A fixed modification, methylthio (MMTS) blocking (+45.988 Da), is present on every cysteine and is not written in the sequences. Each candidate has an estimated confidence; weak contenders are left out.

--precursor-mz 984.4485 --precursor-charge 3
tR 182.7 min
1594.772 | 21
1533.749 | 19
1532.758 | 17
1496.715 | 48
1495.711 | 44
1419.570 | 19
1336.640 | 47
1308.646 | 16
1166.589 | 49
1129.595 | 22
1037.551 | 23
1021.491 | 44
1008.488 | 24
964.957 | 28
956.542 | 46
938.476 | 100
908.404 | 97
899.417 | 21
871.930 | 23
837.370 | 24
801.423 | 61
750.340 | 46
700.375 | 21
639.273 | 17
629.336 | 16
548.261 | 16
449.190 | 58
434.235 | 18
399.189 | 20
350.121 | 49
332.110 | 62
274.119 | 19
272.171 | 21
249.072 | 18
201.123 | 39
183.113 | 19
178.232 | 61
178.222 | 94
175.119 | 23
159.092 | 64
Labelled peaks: imm W 159.092; y1 175.119; internal PVSD 399.189; y4 434.235; b6 639.273; y8 750.340; y9 837.370; b8 899.417; y10 908.404; y11 1021.491; y14 1336.640; b12 1419.570; y16 1532.758; y16 iso1 1533.749
What it could be:
#1 GHESEVFICAWNPVSDLLASGSGDSTAR (good, 90%)
Mods: only the fixed ones; Molecular formula: C125H191N35O44S2; Share of listed intensity explained: 32%; Bonds covered: 10 of 27; Order not shown by the fragments: G1-V6, F7-I8, C9-N12, P13-V14, S15-L17, G21-D24, S25-A27

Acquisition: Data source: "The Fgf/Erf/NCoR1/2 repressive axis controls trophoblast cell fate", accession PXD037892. Organism of origin: Mus musculus. The study asks how Fgf/Erk signalling inhibition in mouse trophoblast stem cells turns the repressor Erf into a partner of the NCoR1/2 co-repressor complex to drive differentiation. Flag-tagged Erf or Tbl1x was pulled down from nuclear extracts of PD0325901-treated cells and interactors were identified by mass spectrometry. These two runs are Tbl1x-3xFlag pull-downs after PD treatment. Experimental condition: strain: TSGFP trophoblast stem cell line; material: trophoblast stem cells; genotype: Tbl1x-3xFlag overexpression; treatment: PD0325901; dose: 3 µM; extract: anti-FLAG co-immunoprecipitation of nuclear extract, on-bead digest; method: Orbitrap Fusion Lumos. The proteins were cleaved with trypsin. Precursors were fragmented using HCD.